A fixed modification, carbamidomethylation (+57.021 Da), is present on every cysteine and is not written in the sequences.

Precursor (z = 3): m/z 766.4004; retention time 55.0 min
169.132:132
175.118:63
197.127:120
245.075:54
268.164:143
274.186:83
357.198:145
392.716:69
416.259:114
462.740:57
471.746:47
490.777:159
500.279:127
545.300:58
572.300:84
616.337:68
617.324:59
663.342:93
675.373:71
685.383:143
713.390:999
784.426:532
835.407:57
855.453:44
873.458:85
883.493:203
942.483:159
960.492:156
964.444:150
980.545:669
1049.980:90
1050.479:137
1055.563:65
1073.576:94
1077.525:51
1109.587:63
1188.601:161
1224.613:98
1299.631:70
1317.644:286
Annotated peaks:
mz,ion
175.118,y1
416.259,y4
545.300,y5
616.337,y6
713.390,y7
357.198,y7^2
784.426,y8
392.716,y8^2
883.493,y9
980.545,y10
490.777,y10^2
1109.587,y11
1224.613,y12
572.300,b6
685.383,b7
873.458,b9
960.492,b10
1073.576,b11
1188.601,b12
1317.644,b13
855.453,b9-H2O
942.483,b10-H2O
471.746,b10-H2O^2
1055.563,b11-H2O
1299.631,b13-H2O
169.132,int PV-CO
197.127,int PV
245.075,int DE
268.164,int PVA
Sequence: KGGTIDITSSIDEPVAPAEGIAR (prob. 0.99)
PTMs: none
Theoretical neutral mass: 2296.1911 Da
Error: -5.1 ppm
Intensity explained: 84%
Cleavages seen: 14 of 22
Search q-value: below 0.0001
Observed mass: 2296.179 Da

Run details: Protease for the digest: trypsin. Instrument: Orbitrap Fusion Lumos (fragmentation by HCD).